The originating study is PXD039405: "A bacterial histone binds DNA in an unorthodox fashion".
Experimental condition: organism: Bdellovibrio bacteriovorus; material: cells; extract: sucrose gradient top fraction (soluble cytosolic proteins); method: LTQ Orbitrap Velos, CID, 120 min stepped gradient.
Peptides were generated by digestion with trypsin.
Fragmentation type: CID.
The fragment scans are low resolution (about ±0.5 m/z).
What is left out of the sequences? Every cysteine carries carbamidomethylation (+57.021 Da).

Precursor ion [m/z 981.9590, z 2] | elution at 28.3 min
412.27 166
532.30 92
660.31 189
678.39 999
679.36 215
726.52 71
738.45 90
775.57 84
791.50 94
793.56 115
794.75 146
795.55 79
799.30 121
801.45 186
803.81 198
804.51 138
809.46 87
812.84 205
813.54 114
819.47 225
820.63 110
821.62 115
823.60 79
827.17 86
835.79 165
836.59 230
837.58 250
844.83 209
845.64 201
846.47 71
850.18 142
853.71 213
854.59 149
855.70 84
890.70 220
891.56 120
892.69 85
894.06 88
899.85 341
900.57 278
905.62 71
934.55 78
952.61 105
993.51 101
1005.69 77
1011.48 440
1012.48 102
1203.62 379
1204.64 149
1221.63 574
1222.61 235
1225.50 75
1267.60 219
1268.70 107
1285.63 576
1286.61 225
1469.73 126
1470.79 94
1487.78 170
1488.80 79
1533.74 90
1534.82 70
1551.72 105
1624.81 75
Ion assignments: y3 at 412.27, y5 at 678.39, y8 at 1011.48, y10 at 1225.50, b6 at 738.45, b7 at 837.58, b8 at 952.61, b11 at 1285.63, b13 at 1551.72, y5-H2O at 660.31, b7-H2O at 819.47, b8-H2O at 934.55, b9-H2O at 1005.69, b11-H2O at 1267.60, b13-H2O at 1533.74, a7 at 809.46, y5 isotope at 679.36, b7-H2O isotope at 820.63, y8 isotope at 1012.48, b11-H2O isotope at 1268.70, b11 isotope at 1286.61
First choice: ERLTTHVDAM(ox)DHEHQK
Probability correct: 0.90
Modifications: oxidation on M10
Formula: C80H127N27O29S
Monoisotopic mass: 1961.9014 Da
Error: +1.1 ppm
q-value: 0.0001
Source protein: Hemerythrin-like domain-containing protein (B9G79_01835, A0A1Z3N4Q9)
Position in protein: 11-26
Species: Bdellovibrio bacteriovorus